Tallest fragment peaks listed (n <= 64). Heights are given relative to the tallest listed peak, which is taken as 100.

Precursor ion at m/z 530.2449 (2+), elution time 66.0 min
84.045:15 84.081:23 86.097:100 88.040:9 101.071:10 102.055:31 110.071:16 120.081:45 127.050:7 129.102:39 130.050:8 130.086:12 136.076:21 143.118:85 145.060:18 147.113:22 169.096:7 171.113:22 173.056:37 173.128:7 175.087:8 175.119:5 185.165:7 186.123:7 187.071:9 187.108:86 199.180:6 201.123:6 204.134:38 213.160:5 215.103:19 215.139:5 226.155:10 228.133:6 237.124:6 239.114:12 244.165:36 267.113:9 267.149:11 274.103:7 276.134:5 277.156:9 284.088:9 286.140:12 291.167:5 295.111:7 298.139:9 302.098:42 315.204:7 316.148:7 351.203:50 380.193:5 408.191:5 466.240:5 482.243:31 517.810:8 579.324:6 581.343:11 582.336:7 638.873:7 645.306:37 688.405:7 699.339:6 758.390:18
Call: DGELYMFGK (confidence 99%)
Modifications: none | Monoisotopic mass: 1058.4743 Da | Error: +0.9 ppm | Intensity explained: 63% | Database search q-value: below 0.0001 | Precursor neutral mass: 1058.475 Da
Explained peaks: imm(L/I) 86.097, y2-NH3 187.108, y3 351.203, imm(F) 120.081, b3 302.098, y1-H2O 129.102, y2 204.134, y5 645.306, b2 173.056, imm(E) 102.055, y4 482.243, imm(K-NH3) 84.081, y1 147.113, imm(Y) 136.076, a2 145.060, y6 758.390, imm(E-H2O) 84.045, y1-NH3 130.086, a1 88.040, internal LY 277.156, b3-H2O 284.088, internal GE 187.071, a3 274.103, y2-H2O 186.123, internal YM 295.111

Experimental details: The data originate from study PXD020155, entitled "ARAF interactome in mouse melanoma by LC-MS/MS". The analysed material came from Mus musculus. Recorded for this sample: strain: NRAS-mutated mouse melanoma cells; material: cultured melanoma cells; medium: HAM F-12 with 10% fetal bovine serum; extract: anti-ARAF immunoprecipitation, on-bead tryptic digest. The peptides come from proteins digested with trypsin. Setup: Q Exactive HF-X, HCD.